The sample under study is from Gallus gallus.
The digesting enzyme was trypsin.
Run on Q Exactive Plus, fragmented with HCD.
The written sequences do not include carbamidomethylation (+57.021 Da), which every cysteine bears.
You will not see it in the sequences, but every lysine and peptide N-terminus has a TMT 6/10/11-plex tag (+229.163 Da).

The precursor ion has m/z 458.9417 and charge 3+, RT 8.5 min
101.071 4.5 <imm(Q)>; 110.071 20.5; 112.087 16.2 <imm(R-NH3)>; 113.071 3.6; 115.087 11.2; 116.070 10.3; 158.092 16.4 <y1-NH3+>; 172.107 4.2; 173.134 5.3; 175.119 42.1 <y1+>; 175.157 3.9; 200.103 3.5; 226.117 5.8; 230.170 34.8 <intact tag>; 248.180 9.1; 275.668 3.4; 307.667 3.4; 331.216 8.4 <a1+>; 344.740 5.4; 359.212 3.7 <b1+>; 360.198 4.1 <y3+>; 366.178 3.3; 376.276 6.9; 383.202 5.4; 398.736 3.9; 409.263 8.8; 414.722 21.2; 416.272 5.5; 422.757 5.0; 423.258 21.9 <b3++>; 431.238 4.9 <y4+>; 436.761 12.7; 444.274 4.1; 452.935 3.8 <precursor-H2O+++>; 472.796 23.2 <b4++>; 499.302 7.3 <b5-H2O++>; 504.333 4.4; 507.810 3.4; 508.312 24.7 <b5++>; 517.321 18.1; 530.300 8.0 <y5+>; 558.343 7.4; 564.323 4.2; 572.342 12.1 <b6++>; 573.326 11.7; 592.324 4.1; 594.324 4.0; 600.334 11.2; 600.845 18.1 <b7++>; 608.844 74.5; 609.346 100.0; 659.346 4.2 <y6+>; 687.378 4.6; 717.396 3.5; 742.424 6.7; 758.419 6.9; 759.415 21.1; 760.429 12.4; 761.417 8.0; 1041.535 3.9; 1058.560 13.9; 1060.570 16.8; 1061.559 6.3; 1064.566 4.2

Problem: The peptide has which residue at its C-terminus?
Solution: Residue: arginine (R).

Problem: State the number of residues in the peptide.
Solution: The peptide is 8 residues long.

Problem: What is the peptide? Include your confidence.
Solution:
#1 EKEVAQGR | high, 99%

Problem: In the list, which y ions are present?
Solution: y1, y3, y4, y5 and y6.

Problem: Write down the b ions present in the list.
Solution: b1, b3, b4, b5, b6 and b7.

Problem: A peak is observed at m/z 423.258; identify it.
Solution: m/z 423.258 = b3++; the first 3 residues (EKE), charge 2+.